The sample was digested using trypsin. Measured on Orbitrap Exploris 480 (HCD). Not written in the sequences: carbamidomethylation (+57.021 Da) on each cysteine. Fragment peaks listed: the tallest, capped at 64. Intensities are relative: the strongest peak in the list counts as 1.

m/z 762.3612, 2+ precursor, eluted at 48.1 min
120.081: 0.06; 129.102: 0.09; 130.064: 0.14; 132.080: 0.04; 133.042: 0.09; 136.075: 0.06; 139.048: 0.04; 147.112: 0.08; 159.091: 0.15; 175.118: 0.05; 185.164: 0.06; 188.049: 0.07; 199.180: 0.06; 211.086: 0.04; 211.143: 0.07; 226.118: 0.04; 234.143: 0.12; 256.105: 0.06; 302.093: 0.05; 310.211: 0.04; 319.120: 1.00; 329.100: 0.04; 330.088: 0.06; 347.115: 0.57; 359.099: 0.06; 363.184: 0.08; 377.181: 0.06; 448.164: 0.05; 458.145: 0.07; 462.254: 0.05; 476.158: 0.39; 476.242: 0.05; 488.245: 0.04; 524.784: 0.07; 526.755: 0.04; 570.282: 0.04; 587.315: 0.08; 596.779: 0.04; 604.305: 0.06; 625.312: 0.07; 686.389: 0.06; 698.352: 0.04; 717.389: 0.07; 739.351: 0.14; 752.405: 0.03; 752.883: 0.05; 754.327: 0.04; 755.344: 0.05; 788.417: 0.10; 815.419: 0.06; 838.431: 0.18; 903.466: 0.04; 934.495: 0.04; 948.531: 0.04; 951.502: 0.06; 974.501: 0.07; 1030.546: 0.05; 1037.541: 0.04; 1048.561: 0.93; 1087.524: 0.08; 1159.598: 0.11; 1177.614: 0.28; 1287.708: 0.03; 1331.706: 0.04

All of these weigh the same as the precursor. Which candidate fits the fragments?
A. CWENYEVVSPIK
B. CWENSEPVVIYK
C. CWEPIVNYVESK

Answer C: CWEPIVNYVESK. b and y ions matched: 6 for A, 6 for B and 13 for C.

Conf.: 99%
Peaks accounted for:
y1-H2O: 129.102
a1: 133.042
imm Y: 136.075
y1: 147.112
imm W: 159.091
PI internal: 211.143
y2: 234.143
PIV internal: 310.211
a2: 319.120
b2-H2O: 329.100
b2: 347.115
y3: 363.184
VNY internal: 377.181
a3: 448.164
b3-H2O: 458.145
y4: 462.254
b3: 476.158
y9^2: 524.784
PIVNY internal: 587.315
y5: 625.312
y6: 739.351
y7: 838.431
y8-NH3: 934.495
y8: 951.502
y9-H2O: 1030.546
y9: 1048.561
y10-H2O: 1159.598
y10: 1177.614